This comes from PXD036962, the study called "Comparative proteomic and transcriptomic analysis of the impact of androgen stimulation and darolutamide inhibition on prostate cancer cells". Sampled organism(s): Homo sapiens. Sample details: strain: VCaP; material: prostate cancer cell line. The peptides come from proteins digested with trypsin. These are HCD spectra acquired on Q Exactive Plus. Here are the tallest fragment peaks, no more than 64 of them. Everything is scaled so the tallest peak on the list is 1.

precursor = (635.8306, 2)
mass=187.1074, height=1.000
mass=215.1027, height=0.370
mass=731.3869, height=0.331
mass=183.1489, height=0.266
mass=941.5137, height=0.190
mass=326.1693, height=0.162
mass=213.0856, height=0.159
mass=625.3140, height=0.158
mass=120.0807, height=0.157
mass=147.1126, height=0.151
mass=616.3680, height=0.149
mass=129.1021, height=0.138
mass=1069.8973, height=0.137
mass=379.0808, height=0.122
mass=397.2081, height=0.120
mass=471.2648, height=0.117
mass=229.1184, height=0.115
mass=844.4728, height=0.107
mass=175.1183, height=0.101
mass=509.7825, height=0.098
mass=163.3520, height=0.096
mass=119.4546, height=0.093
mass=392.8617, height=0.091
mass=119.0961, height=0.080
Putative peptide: DVDPIDALDVAK (confidence 0.99)
Mods: none; Formula: C55H91N13O21; Mass error: +1.1 ppm; Explained intensity: 72%; Backbone bonds with an ion: 6 of 11; Protein: Zinc finger protein 74 (ZNF74, Q16587); Species: Homo sapiens; Measured neutral mass: 1269.647 Da
Matched peaks: a_2 = 187.1074, b_2 = 215.1027, y_7 = 731.3869, y_9 = 941.5137, int(DPI) = 326.1693, int(DP) = 213.0856, int(PIDALD) = 625.3140, y_1 = 147.1126, y_6 = 616.3680, y_1-H2O = 129.1021, int(PIDA) = 397.2081, y_9²⁺ = 471.2648, int(ID) = 229.1184, y_8 = 844.4728